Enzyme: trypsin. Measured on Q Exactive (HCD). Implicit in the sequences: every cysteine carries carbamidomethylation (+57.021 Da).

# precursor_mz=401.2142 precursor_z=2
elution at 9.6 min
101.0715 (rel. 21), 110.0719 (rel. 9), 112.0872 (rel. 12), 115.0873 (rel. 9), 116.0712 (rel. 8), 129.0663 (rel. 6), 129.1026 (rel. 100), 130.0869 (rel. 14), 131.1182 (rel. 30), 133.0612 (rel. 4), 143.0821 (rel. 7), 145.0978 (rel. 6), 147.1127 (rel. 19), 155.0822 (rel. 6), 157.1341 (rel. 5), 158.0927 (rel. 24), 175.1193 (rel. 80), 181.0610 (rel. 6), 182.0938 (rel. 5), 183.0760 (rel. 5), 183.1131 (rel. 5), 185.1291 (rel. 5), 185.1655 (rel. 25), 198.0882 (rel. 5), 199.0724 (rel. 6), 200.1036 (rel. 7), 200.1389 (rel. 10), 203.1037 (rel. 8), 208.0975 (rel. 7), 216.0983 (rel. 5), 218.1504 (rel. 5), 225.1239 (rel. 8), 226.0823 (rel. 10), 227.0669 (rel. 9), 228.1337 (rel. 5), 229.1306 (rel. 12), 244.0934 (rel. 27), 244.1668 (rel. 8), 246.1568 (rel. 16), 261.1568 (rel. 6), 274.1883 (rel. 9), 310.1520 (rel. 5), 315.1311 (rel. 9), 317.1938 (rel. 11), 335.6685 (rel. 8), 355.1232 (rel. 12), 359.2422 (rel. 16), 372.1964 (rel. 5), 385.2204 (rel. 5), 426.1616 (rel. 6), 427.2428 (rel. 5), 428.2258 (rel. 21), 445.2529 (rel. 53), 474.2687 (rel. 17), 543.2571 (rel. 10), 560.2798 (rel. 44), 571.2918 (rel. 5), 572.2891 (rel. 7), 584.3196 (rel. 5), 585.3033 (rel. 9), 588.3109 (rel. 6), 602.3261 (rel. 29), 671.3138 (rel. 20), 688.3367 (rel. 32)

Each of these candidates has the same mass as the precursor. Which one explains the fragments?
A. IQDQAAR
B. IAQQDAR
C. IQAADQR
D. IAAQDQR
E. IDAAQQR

Answer: A (IQDQAAR). Matched fragment ions of the b and y series: 6 for A, 4 for B, 3 for C, 3 for D and 2 for E.

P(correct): 0.99
Fragment matches: 101.0715 imm. Q, 112.0872 imm. R-NH3, 158.0927 y1-NH3, 175.1193 y1, 225.1239 b2-NH3, 229.1306 y2-NH3, 246.1568 y2, 315.1311 internal DQA, 317.1938 y3, 335.6685 y6-H2O++, 427.2428 y4-H2O, 428.2258 y4-NH3, 445.2529 y4, 543.2571 y5-NH3, 560.2798 y5, 671.3138 y6-NH3, 688.3367 y6